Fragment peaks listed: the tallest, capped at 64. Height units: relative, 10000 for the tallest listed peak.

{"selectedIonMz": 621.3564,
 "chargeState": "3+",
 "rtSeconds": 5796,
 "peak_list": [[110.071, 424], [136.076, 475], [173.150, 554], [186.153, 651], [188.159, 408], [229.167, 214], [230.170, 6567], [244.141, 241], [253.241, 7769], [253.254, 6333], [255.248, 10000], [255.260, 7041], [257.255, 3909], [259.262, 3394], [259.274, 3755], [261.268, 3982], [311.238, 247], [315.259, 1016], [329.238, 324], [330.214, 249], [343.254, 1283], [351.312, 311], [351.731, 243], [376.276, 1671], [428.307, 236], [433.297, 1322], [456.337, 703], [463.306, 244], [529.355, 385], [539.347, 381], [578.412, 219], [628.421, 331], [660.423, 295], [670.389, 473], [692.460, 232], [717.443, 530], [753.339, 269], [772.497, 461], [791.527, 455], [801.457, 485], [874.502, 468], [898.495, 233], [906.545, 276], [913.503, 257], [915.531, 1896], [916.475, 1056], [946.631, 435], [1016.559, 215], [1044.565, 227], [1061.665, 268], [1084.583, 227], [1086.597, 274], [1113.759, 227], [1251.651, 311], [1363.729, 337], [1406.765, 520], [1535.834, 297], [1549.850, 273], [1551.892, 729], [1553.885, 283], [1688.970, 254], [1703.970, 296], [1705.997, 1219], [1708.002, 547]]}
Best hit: (tmt)-RVAMIDETGGGLGK(tmt)
ID confidence: 0.90
Modifications: a TMT 6/10/11-plex tag on the N-terminus and a TMT 6/10/11-plex tag on K14
Elemental formula: C74[13C]8H142N20[15N]2O24S
Precursor error: -1.3 ppm
Intensity explained: 18%
Bond coverage: 6 of 13
Protein: MICOS complex subunit MIC60 (MGAL_10B032260, A0A8B6F587)
Taxon: Mytilus galloprovincialis
Residues whose order the peaks leave open: R1-D6, G10-L12
Peak identities: cleaved tag at 230.17 | b6+ at 915.53 | y1+ at 376.28 | y2+ at 433.30 | y6+ at 717.44 | b4-NH3+ at 670.39 | y3-NH3+ at 529.36 | b3-NH3+ at 539.35 | y5+ at 660.42 | b6-NH3+ at 898.50 | b7+ at 1044.57

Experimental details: Sample: Mytilus galloprovincialis. Sample details: material: oocytes; multiplexed conditions: seawater control, DMSO 1.5 M, ethylene glycol 1.5 M, each cryoprotectant with flash freezing or monitored slow freezing; fraction: 5. Protease: trypsin. Recorded on LTQ Orbitrap Elite.